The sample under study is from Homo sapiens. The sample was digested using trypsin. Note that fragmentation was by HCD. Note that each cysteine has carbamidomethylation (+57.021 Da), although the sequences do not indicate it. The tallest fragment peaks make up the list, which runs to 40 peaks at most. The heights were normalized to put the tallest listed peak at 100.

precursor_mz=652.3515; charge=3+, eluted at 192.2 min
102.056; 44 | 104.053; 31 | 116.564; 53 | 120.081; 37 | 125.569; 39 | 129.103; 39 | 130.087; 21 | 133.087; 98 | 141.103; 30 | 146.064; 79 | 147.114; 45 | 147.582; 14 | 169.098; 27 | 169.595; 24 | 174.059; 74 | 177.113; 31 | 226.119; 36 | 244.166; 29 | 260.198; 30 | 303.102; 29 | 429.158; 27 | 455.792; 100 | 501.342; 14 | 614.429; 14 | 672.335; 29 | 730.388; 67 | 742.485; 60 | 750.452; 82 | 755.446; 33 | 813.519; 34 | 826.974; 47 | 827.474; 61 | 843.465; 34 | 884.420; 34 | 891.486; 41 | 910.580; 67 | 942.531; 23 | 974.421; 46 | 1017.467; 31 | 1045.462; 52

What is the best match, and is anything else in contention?
(ac)-MEGSLEREAPAGALAAVLK, probability 99%

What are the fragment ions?
ion	m/z
y10++	455.792
a1+	146.064
b1+	174.059
y10+	910.580
y17++ isotope	827.474
y8+	742.485
b9+	1045.462
y17++	826.974
b8+	974.421
y1+	147.114
imm. E	102.056
y18++	891.486
y1-H2O+	129.103
int PAG	226.119
y9+	813.519
imm. M	104.053
a9+	1017.467
int AP-CO	141.103
y2+	260.198
b2+	303.102
int AP	169.098
y1-NH3+	130.087
y6+	614.429
y5+	501.342

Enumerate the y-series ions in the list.
y1, y2, y5, y6, y8, y9, y10, y17 and y18.

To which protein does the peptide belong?
Deoxyhypusine synthase (DHPS, P49366), residues 1 to 19.

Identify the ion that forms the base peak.
The peak at m/z 455.792 is y10++: the last 10 residues (PAGALAAVLK), charge 2+.

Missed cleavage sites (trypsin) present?
Total missed: 1 (after R7).